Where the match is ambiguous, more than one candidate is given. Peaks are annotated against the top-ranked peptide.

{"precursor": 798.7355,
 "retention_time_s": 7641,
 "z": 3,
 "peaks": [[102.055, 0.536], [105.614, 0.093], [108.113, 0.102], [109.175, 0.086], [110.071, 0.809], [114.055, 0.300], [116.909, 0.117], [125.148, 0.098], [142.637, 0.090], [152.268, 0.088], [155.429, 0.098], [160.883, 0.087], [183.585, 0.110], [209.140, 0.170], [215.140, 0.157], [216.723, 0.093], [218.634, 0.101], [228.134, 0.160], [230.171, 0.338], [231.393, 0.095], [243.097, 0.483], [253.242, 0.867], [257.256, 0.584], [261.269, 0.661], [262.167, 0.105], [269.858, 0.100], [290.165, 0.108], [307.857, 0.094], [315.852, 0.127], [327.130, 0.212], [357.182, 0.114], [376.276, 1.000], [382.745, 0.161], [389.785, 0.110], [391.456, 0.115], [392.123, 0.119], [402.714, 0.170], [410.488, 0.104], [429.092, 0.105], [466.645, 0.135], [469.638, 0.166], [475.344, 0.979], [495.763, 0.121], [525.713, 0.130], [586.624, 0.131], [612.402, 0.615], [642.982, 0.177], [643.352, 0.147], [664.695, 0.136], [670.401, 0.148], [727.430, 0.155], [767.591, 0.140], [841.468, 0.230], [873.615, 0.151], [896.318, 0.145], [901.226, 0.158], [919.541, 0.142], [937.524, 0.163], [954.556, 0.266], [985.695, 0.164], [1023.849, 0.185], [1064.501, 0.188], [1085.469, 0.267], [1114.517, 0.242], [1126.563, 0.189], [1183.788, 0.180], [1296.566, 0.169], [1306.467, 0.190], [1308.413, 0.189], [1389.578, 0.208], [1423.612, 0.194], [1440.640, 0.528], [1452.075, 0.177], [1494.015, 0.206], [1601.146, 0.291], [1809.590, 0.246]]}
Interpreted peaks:
mz,ion
376.276,y1
475.344,y2
612.402,y3
727.430,y4
841.468,y5
954.556,y6
114.055,b1
243.097,b2
1114.517,b9
1440.640,b12
937.524,y6-NH3
1423.612,b12-NH3
327.130,int. DPN
102.055,E immonium
110.071,H immonium
230.171,intact tag
Top hit: (ac)-AELNMELRDPNDLNDHVK(tmt)
Reliability: high, 99%
Close rivals: none in contention
PTMs: acetylation on the N-terminus and a TMT 6/10/11-plex tag on K18; Mass error: -0.1 ppm; Bond coverage: 9 of 17; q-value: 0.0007; Species: Mytilus galloprovincialis; Neutral mass: 2393.185 Da; Order not fixed by the main ion series: L3-D9, P10-D12

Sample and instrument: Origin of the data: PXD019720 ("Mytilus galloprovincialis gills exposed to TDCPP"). This sample is of Mytilus galloprovincialis origin. Sample conditions: run type: fraction series; material: gills; mixed conditions: control, solvent control (acetone) and TDCPP 10 µg/L at 7 and 28 days; extract: high pH reversed-phase peptide fraction; fraction: fraction 1. The sample was digested using trypsin. Instrument | LTQ Orbitrap Elite.